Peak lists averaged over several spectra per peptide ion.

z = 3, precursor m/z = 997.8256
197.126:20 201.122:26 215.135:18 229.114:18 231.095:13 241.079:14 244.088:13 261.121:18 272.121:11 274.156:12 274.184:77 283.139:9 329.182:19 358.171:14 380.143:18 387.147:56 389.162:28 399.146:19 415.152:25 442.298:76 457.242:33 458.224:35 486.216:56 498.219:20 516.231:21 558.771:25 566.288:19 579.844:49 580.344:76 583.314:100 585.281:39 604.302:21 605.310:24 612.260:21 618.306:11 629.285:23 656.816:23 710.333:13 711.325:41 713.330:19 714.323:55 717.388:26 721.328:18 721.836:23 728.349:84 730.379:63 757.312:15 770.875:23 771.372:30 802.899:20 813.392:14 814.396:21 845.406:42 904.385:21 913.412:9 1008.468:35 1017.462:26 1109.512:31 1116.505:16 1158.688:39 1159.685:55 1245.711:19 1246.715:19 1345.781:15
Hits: {"EETGVTSAEIVAEAPVWLTYDFPPDVR": "strong"}
Calculated monoisotopic mass: 2990.4549 Da
Order taken from the database: E1-V5, T6-E9, V11-A14, P15-L18, P23-D25, V26-R27
Annotation: 231.095 a2; 241.079 b2-18; 272.121 internal-AEA; 274.184 y2; 380.143 internal-TYD; 389.162 internal-TSAE; 399.146 b4-18; 498.219 b5-18; 516.231 b5; 566.288 y5-17; 583.314 y5; 730.379 y6; 802.899 y13^2; 845.406 y7; 904.385 b9; 1008.468 y8; 1017.462 b10; 1109.512 y9

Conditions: The sample is from Zea mays. The technique used to fragment the peptides was CID.